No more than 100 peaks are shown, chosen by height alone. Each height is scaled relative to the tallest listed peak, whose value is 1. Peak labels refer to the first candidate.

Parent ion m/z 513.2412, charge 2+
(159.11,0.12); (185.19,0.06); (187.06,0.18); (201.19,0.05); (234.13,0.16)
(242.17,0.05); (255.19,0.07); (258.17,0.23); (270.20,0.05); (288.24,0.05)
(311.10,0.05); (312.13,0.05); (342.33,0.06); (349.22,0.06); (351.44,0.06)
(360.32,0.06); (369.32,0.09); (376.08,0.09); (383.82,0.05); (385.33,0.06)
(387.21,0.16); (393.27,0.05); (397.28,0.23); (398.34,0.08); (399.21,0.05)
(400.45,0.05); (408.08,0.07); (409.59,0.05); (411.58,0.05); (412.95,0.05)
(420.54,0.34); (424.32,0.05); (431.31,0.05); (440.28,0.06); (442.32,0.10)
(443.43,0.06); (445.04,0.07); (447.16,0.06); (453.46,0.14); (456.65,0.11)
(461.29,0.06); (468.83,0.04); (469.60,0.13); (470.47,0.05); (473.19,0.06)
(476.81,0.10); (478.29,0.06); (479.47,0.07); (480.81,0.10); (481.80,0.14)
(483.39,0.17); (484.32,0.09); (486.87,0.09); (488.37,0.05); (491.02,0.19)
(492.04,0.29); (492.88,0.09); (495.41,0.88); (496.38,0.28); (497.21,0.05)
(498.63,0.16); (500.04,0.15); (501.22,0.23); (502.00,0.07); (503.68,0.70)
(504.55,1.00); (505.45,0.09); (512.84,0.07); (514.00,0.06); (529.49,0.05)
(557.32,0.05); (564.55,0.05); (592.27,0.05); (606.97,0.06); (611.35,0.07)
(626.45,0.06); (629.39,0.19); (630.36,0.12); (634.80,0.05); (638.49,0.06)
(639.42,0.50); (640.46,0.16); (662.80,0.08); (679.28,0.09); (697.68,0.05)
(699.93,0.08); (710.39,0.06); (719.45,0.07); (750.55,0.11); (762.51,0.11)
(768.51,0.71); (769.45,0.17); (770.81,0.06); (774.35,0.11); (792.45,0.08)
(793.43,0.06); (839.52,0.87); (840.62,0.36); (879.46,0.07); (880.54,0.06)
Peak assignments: a2 at 159.11; b2 at 187.06; y2 at 234.13; b3 at 258.17; b4 at 387.21; y3 at 397.28; y3 M+1 at 398.34; y7^2+ at 420.54; prec-18^2+ at 504.55; b6-18 at 611.35; b6 at 629.39; y5 at 639.42; y5 M+1 at 640.46; y6 at 768.51; y6 M+1 at 769.45; b7-18 at 774.35; b7 at 792.45; y7 at 839.52; y7 M+1 at 840.62; b8 at 879.46
Sequence: DAAEEIYSK [0.99]
Molecular formula: C44H68N10O18 | Monoisotopic mass: 1024.4713 Da | Mass error: -3.4 ppm | Explained intensity: 42% | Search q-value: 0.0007 | Order not fixed by the main ion series: D1-A2, E5-I6

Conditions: Sampled organism(s): Clostridioides difficile 050-P50-2011. The study examines how Clostridioides difficile adapts to iron limitation and what role the ferric uptake regulator Fur plays, using transcriptomics, proteomics and metabolomics. Wild type and a fur mutant were grown in minimal medium with low (0.2 µM) or high (15 µM) iron and harvested in exponential phase. Recorded for this sample: material: cells (cytoplasmic proteome); genotype: wild type; treatment: high iron; dose: 15 µM iron; time: exponential growth phase; medium: Clostridium difficile minimal medium (CDMM). Cleavage enzyme: trypsin. For these measurements the instrument was LTQ Orbitrap Elite and fragmentation was done by CID. Fragment masses are of low resolution, good to about 0.5 m/z.